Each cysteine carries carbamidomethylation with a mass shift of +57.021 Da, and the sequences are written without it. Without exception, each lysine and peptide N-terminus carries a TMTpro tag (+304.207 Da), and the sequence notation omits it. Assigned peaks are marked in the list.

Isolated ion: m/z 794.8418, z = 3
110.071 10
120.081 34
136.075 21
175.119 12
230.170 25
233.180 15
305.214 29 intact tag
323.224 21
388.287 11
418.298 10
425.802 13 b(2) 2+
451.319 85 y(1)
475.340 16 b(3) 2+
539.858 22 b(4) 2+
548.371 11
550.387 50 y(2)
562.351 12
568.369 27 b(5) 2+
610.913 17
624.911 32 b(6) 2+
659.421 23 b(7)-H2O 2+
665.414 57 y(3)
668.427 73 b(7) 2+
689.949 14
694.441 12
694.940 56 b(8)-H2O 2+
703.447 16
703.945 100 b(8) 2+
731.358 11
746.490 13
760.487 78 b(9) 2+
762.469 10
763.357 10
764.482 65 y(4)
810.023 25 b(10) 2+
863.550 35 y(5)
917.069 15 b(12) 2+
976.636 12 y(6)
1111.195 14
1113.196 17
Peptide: KLVEGLSALVVDVK
Match confidence: 99%
Mods: only the fixed ones
Elemental formula: C91[13C]21H195N19[15N]6O29
Calculated mass: 2381.5079 Da
Precursor error: -1.8 ppm
Protein: Thymidine phosphorylase (TYMP, P19971)
Location: 222-235
Measured neutral mass: 2381.504 Da
Order not fixed by the main ion series: K1-L2

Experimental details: This one is from Homo sapiens. The proteins were cleaved with trypsin. Instrument and fragmentation method: Orbitrap Exploris 480, HCD.